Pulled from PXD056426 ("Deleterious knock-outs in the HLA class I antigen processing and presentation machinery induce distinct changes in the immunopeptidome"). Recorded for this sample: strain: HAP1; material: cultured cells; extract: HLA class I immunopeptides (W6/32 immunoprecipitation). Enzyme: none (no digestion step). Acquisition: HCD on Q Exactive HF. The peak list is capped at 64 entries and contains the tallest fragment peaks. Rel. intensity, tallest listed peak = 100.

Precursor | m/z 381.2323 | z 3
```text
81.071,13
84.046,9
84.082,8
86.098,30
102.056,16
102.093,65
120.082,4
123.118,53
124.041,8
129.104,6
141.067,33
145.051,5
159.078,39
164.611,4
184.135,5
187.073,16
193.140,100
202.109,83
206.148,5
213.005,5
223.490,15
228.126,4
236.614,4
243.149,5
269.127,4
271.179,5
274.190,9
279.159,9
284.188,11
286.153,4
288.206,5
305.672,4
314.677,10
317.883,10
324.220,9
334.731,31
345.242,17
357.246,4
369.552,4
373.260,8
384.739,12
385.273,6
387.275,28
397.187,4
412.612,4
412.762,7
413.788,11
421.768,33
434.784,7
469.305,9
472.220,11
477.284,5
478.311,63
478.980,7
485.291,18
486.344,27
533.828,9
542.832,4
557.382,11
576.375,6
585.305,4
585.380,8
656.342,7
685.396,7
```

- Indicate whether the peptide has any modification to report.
  None.

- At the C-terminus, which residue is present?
  That is leucine or isoleucine (L/I).

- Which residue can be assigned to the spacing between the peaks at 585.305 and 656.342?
  Gap: 71.037 | Match: alanine (A) | Residue mass: 71.037

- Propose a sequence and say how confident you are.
  GEERLAVVRL [almost certain, 99%]

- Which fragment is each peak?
  y8^2 at 478.31; a2 at 159.08; Imm-L/I at 86.10; y3 at 387.28; y4 at 486.34; b2 at 187.07; Imm-E at 102.06; y5 at 557.38; y7^2 at 413.79; b4 at 472.22; Imm-E-18 at 84.05; y9-18^2 at 533.83; b6 at 656.34; y2-17 at 271.18; y2 at 288.21; y9^2 at 542.83; b4^2 at 236.61; b5 at 585.31

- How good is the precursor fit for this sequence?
  The m/z should be 381.2278 in theory, so the error is +11.9 ppm.

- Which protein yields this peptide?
  Sister chromatid cohesion protein PDS5 homolog A (PDS5A, Q29RF7), residues 296 to 305.

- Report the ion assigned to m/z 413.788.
  Peak m/z 413.788 -> y7^2: the last 7 residues (RLAVVRL), charge 2+.